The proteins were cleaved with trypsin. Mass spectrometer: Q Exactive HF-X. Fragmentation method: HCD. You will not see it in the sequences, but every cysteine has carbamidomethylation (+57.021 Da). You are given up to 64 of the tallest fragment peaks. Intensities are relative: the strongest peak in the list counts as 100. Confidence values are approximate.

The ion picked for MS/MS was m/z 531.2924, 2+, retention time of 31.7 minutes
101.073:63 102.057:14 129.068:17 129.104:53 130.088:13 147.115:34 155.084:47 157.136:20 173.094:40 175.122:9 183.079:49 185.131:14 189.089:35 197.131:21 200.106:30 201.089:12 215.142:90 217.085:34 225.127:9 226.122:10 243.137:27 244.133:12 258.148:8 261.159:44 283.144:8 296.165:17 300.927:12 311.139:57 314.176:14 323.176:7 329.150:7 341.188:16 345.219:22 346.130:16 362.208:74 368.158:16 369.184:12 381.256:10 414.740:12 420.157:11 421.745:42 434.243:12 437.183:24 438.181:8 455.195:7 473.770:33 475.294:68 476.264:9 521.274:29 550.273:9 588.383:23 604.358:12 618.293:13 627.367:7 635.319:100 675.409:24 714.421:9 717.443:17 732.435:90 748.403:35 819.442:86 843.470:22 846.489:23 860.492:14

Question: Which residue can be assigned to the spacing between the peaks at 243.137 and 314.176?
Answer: The gap equals 71.039 and corresponds to alanine (A), which has a residue mass of 71.037.

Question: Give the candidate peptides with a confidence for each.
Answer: EIAINSGTTR [98%]

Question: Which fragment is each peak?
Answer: 102.06 is a1; 175.12 is y1; 215.14 is a2; 225.13 is b2-H2O; 243.14 is b2; 296.17 is b3-H2O; 314.18 is b3; 434.24 is y4; 521.27 is y5; 618.29 is y6-NH3; 635.32 is y6; 748.40 is y7; 819.44 is y8
Looks chimeric with: EAQGSILTNK (2+), giving 147.12 is y1; 201.09 is b2; 261.16 is y2; 329.15 is b3; 362.21 is y3; 475.29 is y4; 588.38 is y5; 675.41 is y6; 732.44 is y7; 860.49 is y8